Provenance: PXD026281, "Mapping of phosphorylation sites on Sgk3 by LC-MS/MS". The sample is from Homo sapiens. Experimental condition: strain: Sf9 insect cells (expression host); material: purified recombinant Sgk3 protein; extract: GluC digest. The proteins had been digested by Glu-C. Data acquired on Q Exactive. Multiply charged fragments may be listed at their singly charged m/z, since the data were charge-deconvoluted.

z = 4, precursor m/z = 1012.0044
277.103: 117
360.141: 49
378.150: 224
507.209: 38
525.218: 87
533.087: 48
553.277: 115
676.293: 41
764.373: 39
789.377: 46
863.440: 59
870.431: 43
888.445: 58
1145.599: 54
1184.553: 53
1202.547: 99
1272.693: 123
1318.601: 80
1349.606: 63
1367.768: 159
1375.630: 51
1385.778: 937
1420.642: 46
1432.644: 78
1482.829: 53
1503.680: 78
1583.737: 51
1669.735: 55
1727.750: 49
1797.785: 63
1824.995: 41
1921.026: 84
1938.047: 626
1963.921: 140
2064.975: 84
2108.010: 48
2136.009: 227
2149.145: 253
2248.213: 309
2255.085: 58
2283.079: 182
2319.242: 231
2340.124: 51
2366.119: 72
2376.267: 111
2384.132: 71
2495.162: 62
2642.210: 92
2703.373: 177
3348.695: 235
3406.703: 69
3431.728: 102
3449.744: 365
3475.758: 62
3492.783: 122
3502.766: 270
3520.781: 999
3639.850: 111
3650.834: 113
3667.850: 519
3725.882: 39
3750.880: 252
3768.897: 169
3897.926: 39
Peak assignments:
y2	277.103
y3-H2O	360.141
y3	378.150
y4-H2O	507.209
y4	525.218
internal-PPPFN	553.277
b6	676.293
b7	789.377
b8-H2O	870.431
b8	888.445
b11	1272.693
b12-H2O	1367.768
b12	1385.778
b13	1482.829
y14	1669.735
y16	1797.785
b17-NH3	1921.026
b17	1938.047
b19	2149.145
b20	2248.213
b21	2319.242
b22	2376.267
y24-H2O	2642.210
b25	2703.373
b30	3348.695
b31-H2O	3431.728
b31	3449.744
a32	3492.783
b32-H2O	3502.766
b32	3520.781
a33	3639.850
b33-NH3	3650.834
b33	3667.850
b34-H2O	3750.880
b34	3768.897
b35	3897.926
Match: SLSW(+15.99)ADLVQKKIPPPFNPNVAGPDDIRNFDTAFTEE (0.70)